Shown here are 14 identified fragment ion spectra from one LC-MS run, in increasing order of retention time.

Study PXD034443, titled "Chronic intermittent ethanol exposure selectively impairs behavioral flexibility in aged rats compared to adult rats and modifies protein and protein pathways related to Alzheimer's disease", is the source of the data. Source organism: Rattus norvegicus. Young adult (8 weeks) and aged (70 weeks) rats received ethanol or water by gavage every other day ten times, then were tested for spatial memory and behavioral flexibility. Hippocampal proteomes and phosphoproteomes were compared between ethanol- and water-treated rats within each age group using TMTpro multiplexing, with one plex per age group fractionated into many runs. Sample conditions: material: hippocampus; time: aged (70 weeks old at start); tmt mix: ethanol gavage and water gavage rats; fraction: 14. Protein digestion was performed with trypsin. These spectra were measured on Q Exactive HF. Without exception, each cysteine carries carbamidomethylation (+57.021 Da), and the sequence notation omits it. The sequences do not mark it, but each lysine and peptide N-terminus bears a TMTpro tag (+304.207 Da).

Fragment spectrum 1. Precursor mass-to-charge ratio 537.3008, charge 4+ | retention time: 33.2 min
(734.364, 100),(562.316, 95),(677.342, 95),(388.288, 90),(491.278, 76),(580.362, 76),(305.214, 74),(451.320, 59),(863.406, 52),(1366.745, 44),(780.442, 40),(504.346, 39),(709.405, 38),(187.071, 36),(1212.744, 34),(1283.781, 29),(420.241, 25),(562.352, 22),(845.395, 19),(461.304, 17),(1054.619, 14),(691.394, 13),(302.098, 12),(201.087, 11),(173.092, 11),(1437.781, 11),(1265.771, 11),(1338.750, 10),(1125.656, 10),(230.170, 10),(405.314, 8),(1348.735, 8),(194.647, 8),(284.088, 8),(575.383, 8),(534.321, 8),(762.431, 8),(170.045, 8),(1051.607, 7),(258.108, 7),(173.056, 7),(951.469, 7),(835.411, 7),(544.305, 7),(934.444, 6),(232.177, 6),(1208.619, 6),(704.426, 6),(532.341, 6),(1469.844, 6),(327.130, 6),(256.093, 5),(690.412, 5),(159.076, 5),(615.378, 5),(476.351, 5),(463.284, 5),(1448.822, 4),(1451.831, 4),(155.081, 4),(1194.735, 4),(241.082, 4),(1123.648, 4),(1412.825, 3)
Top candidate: DAADGEAKAEEK (very high)
Theoretical neutral mass: 2145.1735 Da; Protein match: Brain acid soluble protein 1 (Basp1, Q05175); Measured neutral mass: 2145.174 Da
Peak annotations: 159.076: int. AD-CO, 173.056: int. DG, 173.092: int. EA-CO, 187.071: int. AD, 201.087: int. EA, 258.108: int. AAD, 284.088: int. DGE-H2O, 302.098: int. DGE, 305.214: tag ion, 420.241: b(1), 451.320: y(1), 463.284: a(2), 476.351: int. AK-CO, 491.278: b(2), 504.346: int. AK, 534.321: a(3), 544.305: b(3)-H2O, 562.316: b(3), 562.352: y(2)-H2O, 575.383: int. AKA, 580.362: y(2), 677.342: b(4), 690.412: int. GEAK, 691.394: y(3)-H2O, 704.426: int. EAKA, 709.405: y(3), 734.364: b(5), 762.431: y(4)-H2O, 780.442: y(4), 835.411: a(6), 845.395: b(6)-H2O, 863.406: b(6), 934.444: b(7), 1194.735: y(5)-H2O, 1212.744: y(5), 1265.771: y(6)-H2O, 1283.781: y(6), 1338.750: a(8), 1348.735: b(8)-H2O, 1366.745: b(8), 1412.825: y(7), 1437.781: b(9), 1451.831: y(8)-H2O, 1469.844: y(8)

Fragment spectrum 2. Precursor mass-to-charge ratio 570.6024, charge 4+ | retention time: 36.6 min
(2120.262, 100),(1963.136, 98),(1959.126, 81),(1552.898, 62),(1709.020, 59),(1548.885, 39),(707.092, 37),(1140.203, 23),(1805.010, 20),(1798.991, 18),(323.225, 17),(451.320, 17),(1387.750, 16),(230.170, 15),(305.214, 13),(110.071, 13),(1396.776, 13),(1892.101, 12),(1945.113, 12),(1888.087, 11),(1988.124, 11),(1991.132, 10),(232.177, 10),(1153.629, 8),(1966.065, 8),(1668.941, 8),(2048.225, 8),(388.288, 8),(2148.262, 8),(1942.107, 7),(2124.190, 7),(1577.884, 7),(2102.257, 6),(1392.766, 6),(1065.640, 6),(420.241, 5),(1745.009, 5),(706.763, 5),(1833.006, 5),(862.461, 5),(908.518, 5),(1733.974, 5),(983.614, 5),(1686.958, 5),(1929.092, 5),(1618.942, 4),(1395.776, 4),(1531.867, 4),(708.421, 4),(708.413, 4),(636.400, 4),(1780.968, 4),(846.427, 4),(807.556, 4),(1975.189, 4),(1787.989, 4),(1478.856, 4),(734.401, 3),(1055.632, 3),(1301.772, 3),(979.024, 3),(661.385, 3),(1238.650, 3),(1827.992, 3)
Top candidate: AKEEGSWKK (high)
Theoretical neutral mass: 2278.3791 Da; Protein match: Sodium/potassium-transporting ATPase subunit beta-1 (Atp1b1, P07340); Measured neutral mass: 2278.380 Da
Peak annotations: 305.214: tag ion, 451.320: y(1), 1140.203: p 2+, 1396.776: b(7)

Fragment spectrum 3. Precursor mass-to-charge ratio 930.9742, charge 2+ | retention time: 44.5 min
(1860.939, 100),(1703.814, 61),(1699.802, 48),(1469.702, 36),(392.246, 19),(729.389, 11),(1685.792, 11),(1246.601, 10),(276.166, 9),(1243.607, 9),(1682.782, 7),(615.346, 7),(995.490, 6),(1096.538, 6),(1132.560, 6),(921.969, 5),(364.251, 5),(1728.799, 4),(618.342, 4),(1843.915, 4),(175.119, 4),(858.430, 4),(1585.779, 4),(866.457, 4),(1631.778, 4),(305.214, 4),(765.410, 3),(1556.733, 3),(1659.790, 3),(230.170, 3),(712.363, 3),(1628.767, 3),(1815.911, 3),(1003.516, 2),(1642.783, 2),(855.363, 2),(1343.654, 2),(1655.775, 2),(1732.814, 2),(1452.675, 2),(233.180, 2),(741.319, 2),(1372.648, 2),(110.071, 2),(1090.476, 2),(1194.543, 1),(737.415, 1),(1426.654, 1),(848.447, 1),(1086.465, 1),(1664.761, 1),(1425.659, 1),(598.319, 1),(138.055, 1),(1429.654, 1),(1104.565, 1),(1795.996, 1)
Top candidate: SPEFTHENPLETR (very high)
Theoretical neutral mass: 1859.9338 Da; Protein match: Sodium/potassium-transporting ATPase subunit alpha-2 (Atp1a2, P06686); Measured neutral mass: 1859.934 Da
Peak annotations: 110.071: imm. H, 175.119: y(1), 276.166: y(2), 305.214: tag ion, 364.251: a(1), 392.246: b(1), 598.319: y(5)-NH3, 615.346: y(5), 618.342: b(3), 712.363: y(6)-NH3, 729.389: y(6), 737.415: a(4), 741.319: int. PEFTHE, 765.410: b(4), 848.447: b(5)-H2O, 858.430: y(7), 866.457: b(5), 921.969: p-H2O 2+, 995.490: y(8), 1003.516: b(6), 1096.538: y(9), 1104.565: a(7), 1132.560: b(7), 1243.607: y(10), 1246.601: b(8), 1343.654: b(9), 1372.648: y(11), 1452.675: y(12)-NH3, 1469.702: y(12), 1585.779: b(11), 1860.939: p

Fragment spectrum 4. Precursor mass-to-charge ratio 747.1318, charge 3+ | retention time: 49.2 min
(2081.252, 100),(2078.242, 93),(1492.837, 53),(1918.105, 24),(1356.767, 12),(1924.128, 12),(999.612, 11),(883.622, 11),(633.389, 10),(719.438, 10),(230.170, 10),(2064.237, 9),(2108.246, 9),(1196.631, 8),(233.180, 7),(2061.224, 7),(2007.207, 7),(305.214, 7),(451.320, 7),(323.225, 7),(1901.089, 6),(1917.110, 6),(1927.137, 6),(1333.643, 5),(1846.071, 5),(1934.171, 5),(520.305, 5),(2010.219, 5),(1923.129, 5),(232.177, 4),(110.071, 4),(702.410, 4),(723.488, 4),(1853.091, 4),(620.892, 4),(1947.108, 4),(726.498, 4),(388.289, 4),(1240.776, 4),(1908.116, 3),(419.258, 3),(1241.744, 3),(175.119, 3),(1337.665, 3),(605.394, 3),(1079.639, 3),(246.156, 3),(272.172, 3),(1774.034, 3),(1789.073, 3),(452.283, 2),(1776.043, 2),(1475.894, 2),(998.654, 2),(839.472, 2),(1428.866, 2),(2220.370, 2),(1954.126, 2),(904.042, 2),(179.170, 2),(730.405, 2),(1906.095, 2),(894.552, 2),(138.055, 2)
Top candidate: FKDLEDKK (high)
Theoretical neutral mass: 2238.3730 Da; Protein match: Ubiquitin carboxyl-terminal hydrolase (Usp14, Q5U2N2); Measured neutral mass: 2238.374 Da
Peak annotations: 305.214: tag ion, 451.320: y(1), 452.283: b(1), 620.892: y(5) 2+, 883.622: y(2), 894.552: y(7) 2+, 998.654: y(3), 999.612: b(3), 1240.776: y(5), 1241.744: b(5), 1356.767: b(6), 1789.073: b(7)

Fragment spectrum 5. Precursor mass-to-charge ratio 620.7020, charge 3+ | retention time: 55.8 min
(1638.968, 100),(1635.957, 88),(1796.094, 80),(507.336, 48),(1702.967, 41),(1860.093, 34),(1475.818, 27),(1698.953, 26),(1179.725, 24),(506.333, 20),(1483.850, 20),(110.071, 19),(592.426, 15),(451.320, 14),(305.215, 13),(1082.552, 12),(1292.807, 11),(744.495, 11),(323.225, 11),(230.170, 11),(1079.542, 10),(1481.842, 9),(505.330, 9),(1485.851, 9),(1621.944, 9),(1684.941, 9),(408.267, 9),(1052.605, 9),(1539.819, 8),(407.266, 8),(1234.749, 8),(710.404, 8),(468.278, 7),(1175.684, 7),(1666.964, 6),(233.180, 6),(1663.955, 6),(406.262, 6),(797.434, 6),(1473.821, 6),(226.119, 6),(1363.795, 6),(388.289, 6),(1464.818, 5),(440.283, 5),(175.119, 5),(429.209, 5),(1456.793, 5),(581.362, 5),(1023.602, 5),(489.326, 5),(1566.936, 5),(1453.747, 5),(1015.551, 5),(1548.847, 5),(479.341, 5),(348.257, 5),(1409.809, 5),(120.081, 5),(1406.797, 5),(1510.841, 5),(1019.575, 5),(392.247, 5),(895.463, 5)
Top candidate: YLESVRPLM(+15.99)K (high)
Theoretical neutral mass: 1859.0836 Da; Protein match: Carnitine O-palmitoyltransferase 1, liver isoform (Cpt1a, P32198); Measured neutral mass: 1859.084 Da
Peak annotations: 305.215: tag ion, 440.283: a(1), 451.320: y(1), 468.278: b(1), 581.362: b(2), 710.404: b(3), 744.495: y(4)-CH4SO, 797.434: b(4), 1052.605: b(6), 1860.093: p

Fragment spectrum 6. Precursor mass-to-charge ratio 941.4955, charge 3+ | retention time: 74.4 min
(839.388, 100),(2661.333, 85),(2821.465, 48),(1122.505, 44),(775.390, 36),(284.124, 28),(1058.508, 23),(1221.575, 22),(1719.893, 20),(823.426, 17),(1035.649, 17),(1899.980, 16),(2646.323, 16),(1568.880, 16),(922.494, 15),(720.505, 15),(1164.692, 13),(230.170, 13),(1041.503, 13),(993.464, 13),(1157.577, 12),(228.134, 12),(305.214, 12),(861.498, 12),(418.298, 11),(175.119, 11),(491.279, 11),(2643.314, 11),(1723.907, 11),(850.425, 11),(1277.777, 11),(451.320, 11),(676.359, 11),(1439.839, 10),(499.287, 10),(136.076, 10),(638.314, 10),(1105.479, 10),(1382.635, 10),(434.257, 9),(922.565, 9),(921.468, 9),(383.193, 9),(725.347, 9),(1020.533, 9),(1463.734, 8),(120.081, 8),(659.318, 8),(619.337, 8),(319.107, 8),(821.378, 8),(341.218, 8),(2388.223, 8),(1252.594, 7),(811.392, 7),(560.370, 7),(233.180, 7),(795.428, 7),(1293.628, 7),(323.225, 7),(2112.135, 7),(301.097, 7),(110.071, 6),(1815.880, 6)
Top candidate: EGQGFVSEDEYLEISDIKR (very high)
Theoretical neutral mass: 2821.4631 Da; Protein match: Opioid-binding protein/cell adhesion molecule (Opcml, P32736); Measured neutral mass: 2821.465 Da
Peak annotations: 120.081: imm. F, 136.076: imm. Y, 175.119: y(1), 305.214: tag ion, 434.257: b(1), 491.279: b(2), 619.337: b(3), 676.359: b(4), 720.505: y(3), 795.428: a(5), 823.426: b(5), 922.494: b(6), 922.565: y(5), 1035.649: y(6), 1164.692: y(7), 1277.777: y(8), 1382.635: b(10)

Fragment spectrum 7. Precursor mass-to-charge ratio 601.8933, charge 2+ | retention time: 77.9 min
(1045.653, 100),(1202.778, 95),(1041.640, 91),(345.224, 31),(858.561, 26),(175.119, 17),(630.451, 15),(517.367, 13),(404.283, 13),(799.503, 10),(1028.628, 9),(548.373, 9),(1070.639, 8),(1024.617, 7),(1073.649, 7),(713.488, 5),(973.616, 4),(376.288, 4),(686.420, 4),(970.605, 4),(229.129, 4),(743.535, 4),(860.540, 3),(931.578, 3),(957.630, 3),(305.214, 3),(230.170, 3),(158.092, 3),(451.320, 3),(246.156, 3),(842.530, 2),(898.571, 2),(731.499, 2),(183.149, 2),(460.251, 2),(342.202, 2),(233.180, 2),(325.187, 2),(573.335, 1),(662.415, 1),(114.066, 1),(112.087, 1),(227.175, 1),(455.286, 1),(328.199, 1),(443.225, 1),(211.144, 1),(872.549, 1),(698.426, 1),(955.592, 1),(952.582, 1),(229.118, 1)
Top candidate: VILLDVAR (very high)
Theoretical neutral mass: 1201.7719 Da; Measured neutral mass: 1201.772 Da
Peak annotations: 112.087: imm. R-NH3, 158.092: y(1)-NH3, 175.119: y(1), 229.129: y(2)-NH3, 246.156: y(2), 305.214: tag ion, 328.199: y(3)-NH3, 342.202: int. LLD, 345.224: y(3), 376.288: a(1), 404.283: b(1), 443.225: y(4)-NH3, 455.286: int. ILLD, 460.251: y(4), 517.367: b(2), 573.335: y(5), 630.451: b(3), 686.420: y(6), 743.535: b(4), 799.503: y(7), 858.561: b(5), 957.630: b(6), 1202.778: p

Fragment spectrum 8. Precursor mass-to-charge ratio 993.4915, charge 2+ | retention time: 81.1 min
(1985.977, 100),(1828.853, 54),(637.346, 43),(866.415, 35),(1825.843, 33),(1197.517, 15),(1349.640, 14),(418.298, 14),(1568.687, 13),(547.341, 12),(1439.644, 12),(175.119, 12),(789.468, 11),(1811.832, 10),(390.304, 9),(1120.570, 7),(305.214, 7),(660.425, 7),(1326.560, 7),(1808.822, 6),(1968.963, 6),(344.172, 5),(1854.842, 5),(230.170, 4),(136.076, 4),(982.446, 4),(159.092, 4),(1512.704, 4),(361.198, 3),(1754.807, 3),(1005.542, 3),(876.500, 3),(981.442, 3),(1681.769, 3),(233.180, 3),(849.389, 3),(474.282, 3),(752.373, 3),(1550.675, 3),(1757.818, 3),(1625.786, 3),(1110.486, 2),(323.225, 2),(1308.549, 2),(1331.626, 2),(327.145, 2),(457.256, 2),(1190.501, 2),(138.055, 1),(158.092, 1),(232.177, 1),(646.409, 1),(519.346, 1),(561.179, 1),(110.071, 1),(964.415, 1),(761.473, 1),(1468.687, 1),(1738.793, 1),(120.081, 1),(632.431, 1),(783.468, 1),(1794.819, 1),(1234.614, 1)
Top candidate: IELESEDNDYLWR (very high)
Theoretical neutral mass: 1984.9703 Da; Measured neutral mass: 1984.968 Da
Peak annotations: 136.076: imm. Y, 158.092: y(1)-NH3, 159.092: imm. W, 175.119: y(1), 305.214: tag ion, 344.172: y(2)-NH3, 361.198: y(2), 390.304: a(1), 418.298: b(1), 457.256: y(3)-NH3, 474.282: y(3), 519.346: a(2), 547.341: b(2), 632.431: a(3), 637.346: y(4), 660.425: b(3), 752.373: y(5), 761.473: a(4), 789.468: b(4), 849.389: y(6)-NH3, 866.415: y(6), 876.500: b(5), 964.415: y(7)-NH3, 981.442: y(7), 1005.542: b(6), 1110.486: y(8), 1120.570: b(7), 1197.517: y(9), 1234.614: b(8), 1308.549: y(10)-H2O, 1326.560: y(10), 1331.626: b(9)-H2O, 1349.640: b(9), 1439.644: y(11), 1512.704: b(10), 1550.675: y(12)-H2O, 1568.687: y(12), 1625.786: b(11), 1985.977: p

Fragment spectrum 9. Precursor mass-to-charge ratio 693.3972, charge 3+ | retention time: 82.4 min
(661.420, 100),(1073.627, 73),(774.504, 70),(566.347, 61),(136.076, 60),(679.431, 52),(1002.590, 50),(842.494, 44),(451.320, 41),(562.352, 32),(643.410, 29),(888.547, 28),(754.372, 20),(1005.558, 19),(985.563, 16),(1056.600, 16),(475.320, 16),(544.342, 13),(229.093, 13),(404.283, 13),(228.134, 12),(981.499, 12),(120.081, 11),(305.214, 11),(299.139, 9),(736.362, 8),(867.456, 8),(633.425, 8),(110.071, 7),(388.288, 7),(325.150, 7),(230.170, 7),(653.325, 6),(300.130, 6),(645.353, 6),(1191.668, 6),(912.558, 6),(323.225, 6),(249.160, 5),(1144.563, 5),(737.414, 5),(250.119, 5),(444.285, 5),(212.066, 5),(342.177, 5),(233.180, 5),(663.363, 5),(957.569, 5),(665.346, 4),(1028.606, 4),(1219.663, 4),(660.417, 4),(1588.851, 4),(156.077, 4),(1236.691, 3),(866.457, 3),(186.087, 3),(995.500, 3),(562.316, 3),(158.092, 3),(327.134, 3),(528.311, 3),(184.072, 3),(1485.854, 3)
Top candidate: VASVLNNAYYLDK (very high)
Theoretical neutral mass: 2077.1705 Da; Protein match: Teneurin-2 (Tenm2, Q9R1K2); Measured neutral mass: 2077.170 Da
Peak annotations: 136.076: imm. Y, 158.092: int. NA-CO, 186.087: int. NA, 228.134: int. LN, 229.093: int. NN, 299.139: int. YY-CO, 300.130: int. NNA, 305.214: tag ion, 327.134: int. YY, 342.177: int. LNN, 404.283: b(1), 451.320: y(1), 475.320: b(2), 544.342: b(3)-H2O, 562.352: b(3), 566.347: y(2), 633.425: a(4), 643.410: b(4)-H2O, 661.420: b(4), 679.431: y(3), 774.504: b(5), 842.494: y(4), 888.547: b(6), 985.563: b(7)-NH3, 1002.590: b(7), 1005.558: y(5), 1056.600: b(8)-NH3, 1073.627: b(8), 1219.663: b(9)-NH3, 1236.691: b(9)

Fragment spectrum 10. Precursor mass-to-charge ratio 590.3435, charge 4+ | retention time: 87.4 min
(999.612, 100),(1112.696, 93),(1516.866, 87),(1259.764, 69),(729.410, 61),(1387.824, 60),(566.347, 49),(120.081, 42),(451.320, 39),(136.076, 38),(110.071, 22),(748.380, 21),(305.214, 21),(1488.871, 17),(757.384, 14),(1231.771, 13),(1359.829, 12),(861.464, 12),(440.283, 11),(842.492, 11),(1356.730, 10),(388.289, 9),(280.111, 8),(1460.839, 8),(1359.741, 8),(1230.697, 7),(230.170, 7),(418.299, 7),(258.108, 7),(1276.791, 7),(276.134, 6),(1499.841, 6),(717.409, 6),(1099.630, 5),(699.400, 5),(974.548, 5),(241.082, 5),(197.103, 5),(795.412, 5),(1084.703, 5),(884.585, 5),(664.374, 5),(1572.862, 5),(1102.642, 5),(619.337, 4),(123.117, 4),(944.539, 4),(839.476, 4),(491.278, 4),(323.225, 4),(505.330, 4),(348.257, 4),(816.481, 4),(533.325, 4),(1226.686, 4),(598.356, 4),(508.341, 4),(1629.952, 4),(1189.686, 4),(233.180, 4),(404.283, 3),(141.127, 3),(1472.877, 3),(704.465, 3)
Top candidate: FKDIFQEIYDK (very high)
Theoretical neutral mass: 2357.3453 Da; Measured neutral mass: 2357.345 Da
Peak annotations: 120.081: imm. F, 136.076: imm. Y, 258.108: int. QE, 276.134: int. FQ, 305.214: tag ion, 451.320: y(1), 566.347: y(2), 729.410: y(3), 842.492: y(4), 884.585: b(2), 999.612: b(3), 1084.703: a(4), 1112.696: b(4), 1231.771: a(5), 1259.764: b(5), 1359.741: y(8), 1359.829: a(6), 1387.824: b(6), 1488.871: a(7), 1499.841: b(7)-NH3, 1516.866: b(7), 1629.952: b(8)

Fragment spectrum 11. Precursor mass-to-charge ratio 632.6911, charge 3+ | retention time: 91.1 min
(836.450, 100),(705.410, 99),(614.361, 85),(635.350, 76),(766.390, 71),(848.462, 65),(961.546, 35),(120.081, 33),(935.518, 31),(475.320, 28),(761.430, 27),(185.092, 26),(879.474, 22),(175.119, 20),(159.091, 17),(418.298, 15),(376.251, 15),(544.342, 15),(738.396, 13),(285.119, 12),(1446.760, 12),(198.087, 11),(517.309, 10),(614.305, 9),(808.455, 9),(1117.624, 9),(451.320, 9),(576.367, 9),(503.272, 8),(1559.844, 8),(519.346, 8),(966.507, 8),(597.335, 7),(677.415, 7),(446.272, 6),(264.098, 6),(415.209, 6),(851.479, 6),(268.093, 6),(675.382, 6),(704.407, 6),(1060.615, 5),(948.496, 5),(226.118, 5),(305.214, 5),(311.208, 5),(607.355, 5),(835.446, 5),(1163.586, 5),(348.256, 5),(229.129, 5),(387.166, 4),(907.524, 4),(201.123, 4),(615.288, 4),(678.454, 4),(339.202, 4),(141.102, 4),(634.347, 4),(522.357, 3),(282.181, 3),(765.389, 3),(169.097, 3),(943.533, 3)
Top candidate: ITGEMVLSFPAGITR (very high)
Theoretical neutral mass: 1895.0511 Da; Measured neutral mass: 1895.051 Da
Peak annotations: 120.081: imm. F, 141.102: int. PA-CO, 169.097: int. PA, 175.119: y(1), 201.123: int. LS, 226.118: int. PAG, 305.214: tag ion, 339.202: int. PAGI, 418.298: b(1), 446.272: y(4), 517.309: y(5), 519.346: b(2), 576.367: b(3), 597.335: y(6)-NH3, 614.361: y(6), 677.415: a(4), 705.410: b(4), 761.430: y(7), 808.455: a(5), 836.450: b(5), 848.462: y(8), 907.524: a(6), 935.518: b(6), 943.533: y(9)-H2O, 961.546: y(9), 1060.615: y(10), 1117.624: b(8)-H2O

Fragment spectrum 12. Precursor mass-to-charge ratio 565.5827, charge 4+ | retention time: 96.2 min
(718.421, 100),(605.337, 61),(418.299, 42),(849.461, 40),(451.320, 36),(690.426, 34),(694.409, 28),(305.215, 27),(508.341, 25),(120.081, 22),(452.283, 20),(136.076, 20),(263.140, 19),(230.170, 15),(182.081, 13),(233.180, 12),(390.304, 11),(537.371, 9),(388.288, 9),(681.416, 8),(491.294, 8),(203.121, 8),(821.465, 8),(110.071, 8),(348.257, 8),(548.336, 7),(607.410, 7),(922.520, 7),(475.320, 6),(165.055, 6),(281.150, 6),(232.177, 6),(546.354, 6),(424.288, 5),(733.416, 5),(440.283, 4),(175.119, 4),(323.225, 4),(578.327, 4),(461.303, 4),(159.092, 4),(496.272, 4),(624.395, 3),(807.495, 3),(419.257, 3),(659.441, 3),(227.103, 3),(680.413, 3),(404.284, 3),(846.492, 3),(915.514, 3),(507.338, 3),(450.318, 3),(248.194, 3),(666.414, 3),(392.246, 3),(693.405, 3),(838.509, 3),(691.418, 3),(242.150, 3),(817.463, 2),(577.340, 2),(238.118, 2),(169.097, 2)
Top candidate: LFEIDSTSGVVSLVGK (high)
Theoretical neutral mass: 2258.3019 Da; Protein match: Protocadherin 7 (Pcdh7, A0A8I6AB03); Measured neutral mass: 2258.302 Da
Peak annotations: 120.081: imm. F, 305.215: tag ion, 390.304: a(1), 418.299: b(1), 451.320: y(1), 508.341: y(2), 537.371: a(2), 607.410: y(3), 666.414: a(3), 694.409: b(3), 807.495: b(4), 922.520: b(5)

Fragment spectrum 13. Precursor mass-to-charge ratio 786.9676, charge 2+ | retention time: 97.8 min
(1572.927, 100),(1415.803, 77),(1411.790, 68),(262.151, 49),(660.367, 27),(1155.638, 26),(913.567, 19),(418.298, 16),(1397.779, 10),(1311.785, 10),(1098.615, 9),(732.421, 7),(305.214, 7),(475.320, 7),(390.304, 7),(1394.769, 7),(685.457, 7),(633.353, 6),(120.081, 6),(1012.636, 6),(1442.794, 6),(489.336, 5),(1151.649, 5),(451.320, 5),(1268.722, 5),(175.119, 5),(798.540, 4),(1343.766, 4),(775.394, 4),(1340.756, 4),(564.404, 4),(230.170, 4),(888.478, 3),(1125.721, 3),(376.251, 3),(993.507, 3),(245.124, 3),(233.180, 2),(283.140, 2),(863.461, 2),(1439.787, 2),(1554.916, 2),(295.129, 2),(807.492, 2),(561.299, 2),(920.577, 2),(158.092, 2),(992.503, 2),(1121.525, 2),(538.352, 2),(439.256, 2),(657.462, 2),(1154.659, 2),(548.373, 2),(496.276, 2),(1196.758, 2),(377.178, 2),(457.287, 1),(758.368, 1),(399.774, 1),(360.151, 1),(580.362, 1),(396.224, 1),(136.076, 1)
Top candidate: LGPLLDVLADSR (very high)
Theoretical neutral mass: 1571.9207 Da; Protein match: Mannosyl-oligosaccharide glucosidase (Mogs, O88941); Measured neutral mass: 1571.921 Da
Peak annotations: 158.092: y(1)-NH3, 175.119: y(1), 245.124: y(2)-NH3, 262.151: y(2), 305.214: tag ion, 360.151: y(3)-NH3, 377.178: y(3), 390.304: a(1), 418.298: b(1), 439.256: int. PLLD, 475.320: b(2), 561.299: y(5), 657.462: a(4), 660.367: y(6), 685.457: b(4), 758.368: y(7)-NH3, 775.394: y(7), 798.540: b(5), 888.478: y(8), 913.567: b(6), 1012.636: b(7), 1098.615: y(10), 1125.721: b(8), 1155.638: y(11), 1196.758: b(9), 1311.785: b(10), 1572.927: p

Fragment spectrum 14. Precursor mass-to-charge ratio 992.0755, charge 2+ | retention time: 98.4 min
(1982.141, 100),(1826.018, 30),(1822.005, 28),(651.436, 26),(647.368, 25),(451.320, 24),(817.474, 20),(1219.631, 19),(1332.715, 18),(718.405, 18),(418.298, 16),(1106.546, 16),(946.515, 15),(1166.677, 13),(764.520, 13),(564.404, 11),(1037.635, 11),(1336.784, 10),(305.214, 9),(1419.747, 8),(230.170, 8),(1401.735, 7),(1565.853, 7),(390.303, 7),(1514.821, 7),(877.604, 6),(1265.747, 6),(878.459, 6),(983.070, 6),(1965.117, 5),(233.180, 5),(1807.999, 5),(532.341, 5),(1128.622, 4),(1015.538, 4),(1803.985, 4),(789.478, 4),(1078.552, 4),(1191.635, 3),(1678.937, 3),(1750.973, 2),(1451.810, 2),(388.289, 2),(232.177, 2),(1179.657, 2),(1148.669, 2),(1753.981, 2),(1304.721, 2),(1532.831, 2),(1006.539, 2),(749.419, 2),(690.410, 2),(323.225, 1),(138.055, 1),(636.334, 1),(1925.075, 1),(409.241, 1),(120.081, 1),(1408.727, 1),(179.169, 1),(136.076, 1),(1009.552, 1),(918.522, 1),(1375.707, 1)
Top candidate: INDAVECLLSLK (very high)
Theoretical neutral mass: 1982.1367 Da; Measured neutral mass: 1982.136 Da
Peak annotations: 305.214: tag ion, 390.303: a(1), 418.298: b(1), 451.320: y(1), 532.341: b(2), 564.404: y(2), 647.368: b(3), 651.436: y(3), 690.410: a(4), 718.405: b(4), 764.520: y(4), 789.478: a(5), 817.474: b(5), 877.604: y(5), 918.522: a(6), 946.515: b(6), 983.070: p-H2O 2+, 1037.635: y(6), 1078.552: a(7), 1106.546: b(7), 1148.669: y(7)-H2O, 1166.677: y(7), 1191.635: a(8), 1219.631: b(8), 1265.747: y(8), 1304.721: a(9), 1332.715: b(9), 1336.784: y(9), 1401.735: b(10)-H2O, 1419.747: b(10), 1451.810: y(10), 1514.821: b(11)-H2O, 1532.831: b(11), 1565.853: y(11)